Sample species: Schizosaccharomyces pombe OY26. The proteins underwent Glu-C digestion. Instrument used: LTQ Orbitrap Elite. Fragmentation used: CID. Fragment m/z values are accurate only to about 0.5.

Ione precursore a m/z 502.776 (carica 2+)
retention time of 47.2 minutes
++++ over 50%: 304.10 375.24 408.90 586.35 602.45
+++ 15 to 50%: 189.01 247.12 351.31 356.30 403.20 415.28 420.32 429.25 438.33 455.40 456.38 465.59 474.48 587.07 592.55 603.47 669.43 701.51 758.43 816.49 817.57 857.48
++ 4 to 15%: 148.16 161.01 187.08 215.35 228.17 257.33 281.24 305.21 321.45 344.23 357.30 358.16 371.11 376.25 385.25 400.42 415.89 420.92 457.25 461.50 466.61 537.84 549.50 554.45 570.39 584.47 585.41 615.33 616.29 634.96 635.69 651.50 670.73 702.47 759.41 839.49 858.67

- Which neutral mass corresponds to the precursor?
  The expression (m/z − 1.00728) × 2 evaluates to 1003.537 Da.

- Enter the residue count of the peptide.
  It has 9 residues.

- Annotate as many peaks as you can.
  y1 at 148.16, a2 at 161.01, b2 at 189.01, y2 at 247.12, b3 at 304.10, y6^2 at 351.31, y3-NH3 at 358.16, y3 at 375.24, y3 M+1 at 376.25, b4-H2O at 385.25, b4 at 403.20, y7^2 at 408.90, b8^2 at 429.25, y8^2 at 474.48, y5-H2O at 584.47, y5 at 602.45, y5 M+1 at 603.47, y6 at 701.51, y6 M+1 at 702.47, b7 at 758.43, b7 M+1 at 759.41, y7 at 816.49, y7 M+1 at 817.57, b8-H2O at 839.49, b8 at 857.48, b8 M+1 at 858.67

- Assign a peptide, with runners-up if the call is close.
  GMDVVKKVE
Match probability: 99%

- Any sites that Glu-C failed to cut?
  Missed cleavages: none.

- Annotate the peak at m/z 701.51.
  The peak at m/z 701.51 is the ion y6, which here means the last 6 residues (VVKKVE), charge 1+.

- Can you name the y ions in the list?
  y1, y2, y3, y5, y6, y7 and y8.